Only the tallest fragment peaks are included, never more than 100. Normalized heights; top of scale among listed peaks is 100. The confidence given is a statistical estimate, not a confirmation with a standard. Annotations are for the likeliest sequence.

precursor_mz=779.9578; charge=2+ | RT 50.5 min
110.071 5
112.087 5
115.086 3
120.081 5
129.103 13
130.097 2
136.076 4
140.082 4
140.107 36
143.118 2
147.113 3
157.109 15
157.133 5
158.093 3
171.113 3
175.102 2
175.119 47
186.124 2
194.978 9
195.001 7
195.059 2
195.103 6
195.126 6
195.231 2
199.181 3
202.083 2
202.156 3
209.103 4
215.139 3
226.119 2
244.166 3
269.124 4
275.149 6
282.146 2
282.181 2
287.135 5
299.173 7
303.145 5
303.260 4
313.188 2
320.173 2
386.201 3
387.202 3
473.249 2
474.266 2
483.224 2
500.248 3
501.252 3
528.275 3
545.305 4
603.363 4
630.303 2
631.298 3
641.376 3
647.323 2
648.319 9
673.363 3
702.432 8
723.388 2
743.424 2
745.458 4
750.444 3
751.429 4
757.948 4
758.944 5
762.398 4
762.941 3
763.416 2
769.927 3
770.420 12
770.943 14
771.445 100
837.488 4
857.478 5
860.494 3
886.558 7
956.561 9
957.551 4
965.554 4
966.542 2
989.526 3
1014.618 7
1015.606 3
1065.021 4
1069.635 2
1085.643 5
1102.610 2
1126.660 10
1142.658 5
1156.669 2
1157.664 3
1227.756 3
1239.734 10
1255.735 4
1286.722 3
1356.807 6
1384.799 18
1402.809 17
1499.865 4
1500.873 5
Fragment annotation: 112.087 is imm R-17, 136.076 is imm Y, 143.118 is internal IG-28, 157.109 is y(1)-18, 158.093 is y(1)-17, 171.113 is internal IG, 175.119 is y(1), 287.135 is y(2)-17, 303.145 is b(2)-17, 313.188 is internal K[Propionyl]Q, 320.173 is b(2), 473.249 is b(4)-17, 474.266 is y(4), 528.275 is y(5)-17, 545.305 is y(5), 603.363 is b(5), 673.363 is y(6), 702.432 is b(6), 770.943 is parent-18^2, 771.445 is parent-17^2, 857.478 is y(7), 886.558 is b(7), 956.561 is y(8), 1014.618 is b(8), 1069.635 is y(9), 1085.643 is b(9), 1126.660 is y(10), 1142.658 is b(10), 1227.756 is a(11), 1239.734 is y(11), 1255.735 is b(11), 1356.807 is a(12), 1384.799 is b(12), 1402.809 is y(12)
Hits: {"RYIGIVK[Propionyl]QAGLER": "90%"}
Precursor mass error: +1.2 ppm; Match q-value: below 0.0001

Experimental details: The sample under study is from Homo sapiens. Conditions of this sample: strain: U2OS; material: cells (histone gel bands from total extract). The peptides result from digestion with trypsin. MS2 spectra: HCD, acquired on Q Exactive HF.